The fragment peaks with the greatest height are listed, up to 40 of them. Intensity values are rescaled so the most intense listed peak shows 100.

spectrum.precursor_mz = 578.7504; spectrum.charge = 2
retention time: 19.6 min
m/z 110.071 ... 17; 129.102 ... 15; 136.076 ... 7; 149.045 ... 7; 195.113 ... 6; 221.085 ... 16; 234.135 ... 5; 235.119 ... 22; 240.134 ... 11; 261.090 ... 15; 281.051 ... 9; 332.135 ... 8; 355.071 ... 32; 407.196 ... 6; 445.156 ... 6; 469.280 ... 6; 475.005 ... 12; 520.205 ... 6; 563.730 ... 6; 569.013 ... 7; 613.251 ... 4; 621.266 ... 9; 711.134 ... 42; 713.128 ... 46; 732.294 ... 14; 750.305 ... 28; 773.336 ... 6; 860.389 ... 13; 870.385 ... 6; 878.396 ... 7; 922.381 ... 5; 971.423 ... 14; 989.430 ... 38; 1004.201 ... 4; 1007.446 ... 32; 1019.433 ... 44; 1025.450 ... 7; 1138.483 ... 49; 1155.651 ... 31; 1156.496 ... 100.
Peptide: HPDEAAEKEM - 0.99
Modifications: none | Theoretical neutral mass: 1155.4866 Da | Error: -0.3 ppm | Explained intensity: 51% | Protein: Bromodomain adjacent to zinc finger domain protein 2A (BAZ2A, Q9UIF9) | Position in protein: 214-223 | Taxon: Homo sapiens | Order not shown by the fragments: D3-A6
Fragment assignments: 110.071 (immonium H); 235.119 (b2+); 261.090 (y2-H2O+); 332.135 (b3-H2O+); 407.196 (y3+); 613.251 (internal PDEAAE); 621.266 (b6+); 732.294 (b7-H2O+); 750.305 (b7+); 860.389 (b8-H2O+); 878.396 (b8+); 922.381 (y8+); 989.430 (b9-H2O+); 1007.446 (b9+); 1019.433 (y9+); 1156.496 (parent+)

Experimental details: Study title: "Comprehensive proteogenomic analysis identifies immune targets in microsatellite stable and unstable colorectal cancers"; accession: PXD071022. The analysed material came from Homo sapiens. Sample conditions: material: primary tumor tissue (large intestine); clinical group: colorectal adenocarcinoma; extract: HLA class I peptides (W6/32 immunoprecipitation). No protease was added before measurement. Analysis was carried out on Orbitrap Ascend.